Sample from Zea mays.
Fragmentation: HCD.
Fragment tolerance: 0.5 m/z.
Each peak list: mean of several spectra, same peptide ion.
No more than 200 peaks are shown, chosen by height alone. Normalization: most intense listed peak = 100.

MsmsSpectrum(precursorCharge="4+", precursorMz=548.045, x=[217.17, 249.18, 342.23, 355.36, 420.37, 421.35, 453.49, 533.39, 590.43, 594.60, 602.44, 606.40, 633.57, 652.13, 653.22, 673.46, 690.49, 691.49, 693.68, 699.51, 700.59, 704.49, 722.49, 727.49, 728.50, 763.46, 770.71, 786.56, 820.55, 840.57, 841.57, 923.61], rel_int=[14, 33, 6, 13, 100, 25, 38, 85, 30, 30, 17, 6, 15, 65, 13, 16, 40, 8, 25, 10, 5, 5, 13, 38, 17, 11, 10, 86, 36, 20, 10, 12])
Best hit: HPLLEHITFVDTPGVLSGEK, 90%
Chemical formula: C100H157N25O30
Theoretical neutral mass: 2188.1528 Da
Matched intensity: 68%
Backbone bonds with an ion: 8 of 19
Peak annotations: 420.37 y4 | 786.56 y8 | 533.39 y5 | 652.13 b11^2+ | 727.49 b6 | 594.60 b10^2+ | 590.43 b5 | 421.35 y4 isotope | 693.68 b12-18^2+ | 840.57 b7 | 728.50 b6 isotope | 217.17 b2-18 | 923.61 b8-18 | 699.51 a6 | 770.71 b14-18^2+ | 841.57 b7 isotope